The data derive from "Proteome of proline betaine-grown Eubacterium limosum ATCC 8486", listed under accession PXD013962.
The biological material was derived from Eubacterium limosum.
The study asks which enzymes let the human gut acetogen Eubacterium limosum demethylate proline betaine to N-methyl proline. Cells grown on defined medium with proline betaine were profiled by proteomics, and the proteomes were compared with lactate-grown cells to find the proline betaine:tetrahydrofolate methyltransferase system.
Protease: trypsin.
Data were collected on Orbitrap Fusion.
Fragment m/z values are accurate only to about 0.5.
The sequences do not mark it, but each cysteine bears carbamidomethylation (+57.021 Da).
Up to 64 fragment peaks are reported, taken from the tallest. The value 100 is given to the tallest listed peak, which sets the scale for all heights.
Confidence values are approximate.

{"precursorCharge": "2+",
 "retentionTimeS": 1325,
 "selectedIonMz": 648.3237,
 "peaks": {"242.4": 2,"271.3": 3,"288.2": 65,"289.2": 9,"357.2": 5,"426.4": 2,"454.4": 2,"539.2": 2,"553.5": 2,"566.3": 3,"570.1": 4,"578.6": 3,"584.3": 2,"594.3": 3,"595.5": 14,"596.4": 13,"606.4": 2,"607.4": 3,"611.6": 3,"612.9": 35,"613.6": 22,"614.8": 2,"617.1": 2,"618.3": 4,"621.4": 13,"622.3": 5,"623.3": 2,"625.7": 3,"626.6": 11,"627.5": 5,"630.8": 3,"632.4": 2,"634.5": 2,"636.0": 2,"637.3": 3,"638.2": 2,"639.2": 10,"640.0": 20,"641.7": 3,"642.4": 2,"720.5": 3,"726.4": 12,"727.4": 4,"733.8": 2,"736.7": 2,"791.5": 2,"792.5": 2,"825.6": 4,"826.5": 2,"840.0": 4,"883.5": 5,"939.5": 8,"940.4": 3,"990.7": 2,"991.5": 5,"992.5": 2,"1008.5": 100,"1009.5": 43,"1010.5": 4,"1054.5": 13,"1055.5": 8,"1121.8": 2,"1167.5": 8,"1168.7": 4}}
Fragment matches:
- y_2 +IR, 288.2
- y_4 +YD, 566.3
- y_5 +C, 726.4
- y_6 +V, 825.6
- y_7 +N, 939.5
- y_8 +D, 1054.5
- y_9 +L, 1167.5
- y_9^2, 584.3
- b_3 +KLD, 357.2
- b_8, 1008.5
- y_2-NH3, 271.3
- b_8-NH3, 991.5
- parent-H2O^2, 639.2
- y_5 M+1, 727.4
- y_6 M+1, 826.5
- y_7 M+1, 940.4
- b_8-NH3 M+1, 992.5
- b_8 M+1, 1009.5
- y_8 M+1, 1055.5
- y_9 M+1, 1168.7
Sequence: KLDNVCYDIR
P(correct): 0.99
Share of listed intensity explained: 57%
Cleavages seen: 7 of 9
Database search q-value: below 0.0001
Order taken from the database: Y7-D8, I9-R10